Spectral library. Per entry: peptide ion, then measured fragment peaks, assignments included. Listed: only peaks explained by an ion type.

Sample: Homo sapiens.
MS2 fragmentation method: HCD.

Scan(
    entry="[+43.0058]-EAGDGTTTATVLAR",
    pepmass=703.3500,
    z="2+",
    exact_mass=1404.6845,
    mz=[112.088, 158.092, 173.056, 173.128, 175.119, 201.124, 216.099, 230.077, 244.094, 246.156, 359.241, 458.310, 559.357, 630.395, 731.438, 832.489, 990.551],
    ab=[3, 5, 6, 8, 33, 7, 6, 6, 8, 13, 36, 24, 93, 100, 76, 72, 9],
    ann=["R-NH3 immonium", "y(1)-NH3", "b(1)", "int. TV-CO", "y(1)", "int. TV", "a(2)", "int. GDG", "b(2)", "y(2)", "y(3)", "y(4)", "y(5)", "y(6)", "y(7)", "y(8)", "y(10)"]
)
Chance of being right: 0.99